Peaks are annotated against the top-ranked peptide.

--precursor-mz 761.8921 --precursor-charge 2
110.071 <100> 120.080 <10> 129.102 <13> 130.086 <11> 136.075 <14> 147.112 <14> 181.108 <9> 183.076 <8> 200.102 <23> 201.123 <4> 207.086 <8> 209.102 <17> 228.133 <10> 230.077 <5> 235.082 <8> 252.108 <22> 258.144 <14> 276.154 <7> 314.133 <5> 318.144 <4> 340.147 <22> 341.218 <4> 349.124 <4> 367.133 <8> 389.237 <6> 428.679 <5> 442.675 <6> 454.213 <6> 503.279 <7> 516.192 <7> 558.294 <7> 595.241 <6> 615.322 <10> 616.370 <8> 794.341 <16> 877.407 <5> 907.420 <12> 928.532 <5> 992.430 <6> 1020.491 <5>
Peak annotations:
  147.112 y1 +K
  276.154 y2 +E
  389.237 y3 +L
  503.279 y4 +N
  616.370 y5 +I
  928.532 y8 +AQI
  252.108 b2 +HN
  367.133 b3 +D
  595.241 b5 +LD
  794.341 b7 +AQ
  907.420 b8 +I
  454.213 b8^2+
  1020.491 b9 +I
  129.102 y1-H2O
  130.086 y1-NH3
  258.144 y2-H2O
  235.082 b2-NH3
  349.124 b3-H2O
  615.322 b11-H2O^2+
  200.102 int AQ
  228.133 int IN
  230.077 int ND
  341.218 int IIN
  110.071 immonium H
Match: HNDLDAQIINLEK 99%
Modified residues: none; Formula: C65H107N19O23; Share of listed intensity explained: 70%; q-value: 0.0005; Precursor neutral mass: 1521.770 Da; Order not shown by the fragments: H1-N2, L4-D5, A6-Q7

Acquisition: The digest was prepared with trypsin. MS2 spectra: HCD, acquired on Q Exactive.